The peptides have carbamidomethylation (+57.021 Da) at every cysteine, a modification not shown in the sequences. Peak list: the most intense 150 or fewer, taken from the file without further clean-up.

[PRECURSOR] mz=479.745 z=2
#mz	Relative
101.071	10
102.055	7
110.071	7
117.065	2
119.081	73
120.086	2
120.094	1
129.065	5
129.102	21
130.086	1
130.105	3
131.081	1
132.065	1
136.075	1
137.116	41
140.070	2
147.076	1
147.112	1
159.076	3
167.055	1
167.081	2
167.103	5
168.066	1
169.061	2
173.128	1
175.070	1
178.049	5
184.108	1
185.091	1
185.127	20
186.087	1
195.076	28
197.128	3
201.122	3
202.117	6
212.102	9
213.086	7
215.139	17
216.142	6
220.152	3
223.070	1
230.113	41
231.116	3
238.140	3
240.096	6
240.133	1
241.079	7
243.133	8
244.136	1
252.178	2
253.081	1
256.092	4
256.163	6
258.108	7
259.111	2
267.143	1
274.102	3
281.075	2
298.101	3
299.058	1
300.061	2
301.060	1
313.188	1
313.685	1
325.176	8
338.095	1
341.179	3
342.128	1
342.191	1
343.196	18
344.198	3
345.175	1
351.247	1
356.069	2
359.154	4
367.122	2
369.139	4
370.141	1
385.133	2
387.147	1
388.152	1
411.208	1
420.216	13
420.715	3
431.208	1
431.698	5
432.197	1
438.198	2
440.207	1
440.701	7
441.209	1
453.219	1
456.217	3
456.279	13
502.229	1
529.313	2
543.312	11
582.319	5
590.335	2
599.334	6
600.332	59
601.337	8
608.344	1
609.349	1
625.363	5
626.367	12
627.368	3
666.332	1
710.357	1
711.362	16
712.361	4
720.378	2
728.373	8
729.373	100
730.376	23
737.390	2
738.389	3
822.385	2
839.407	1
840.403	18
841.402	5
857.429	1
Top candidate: TQIEPENK
Match confidence: fairly high
Modifications: none
Calculated mass: 957.4767 Da
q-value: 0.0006
Protein match: Coiled-coil domain-containing protein 62 (CCDC62, Q6P9F0)
Observed mass: 957.475 Da
Order not fixed by the main ion series: E4-N7
Marked peaks:
mz,ion
101.071,imm Q
102.055,imm E
129.102,y1-H2O
130.086,y1-NH3
130.105,y1-H2O isotope
147.112,y1
202.117,a2
212.102,b2-H2O
213.086,b2-NH3
230.113,b2
231.116,b2 isotope
343.196,b3
344.198,b3 isotope
420.216,y7-H2O²⁺
420.715,y7-H2O²⁺ isotope
711.362,y6-H2O
712.361,y6-H2O isotope
729.373,y6
730.376,y6 isotope
840.403,y7-NH3
841.402,y7-NH3 isotope
857.429,y7

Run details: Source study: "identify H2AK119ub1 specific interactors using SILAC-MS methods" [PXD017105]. The material is from Homo sapiens. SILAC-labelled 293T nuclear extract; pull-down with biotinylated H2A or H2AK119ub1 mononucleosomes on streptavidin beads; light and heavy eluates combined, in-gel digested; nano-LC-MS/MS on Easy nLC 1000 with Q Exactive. Recorded for this sample: strain: HEK293T; material: nuclear extract pull-down; extract: mononucleosome pull-down, in-gel digest; bait: H2AK119ub1 mononucleosome and unmodified H2A mononucleosome mixed. Cleavage enzyme: trypsin. Acquired on Q Exactive with HCD.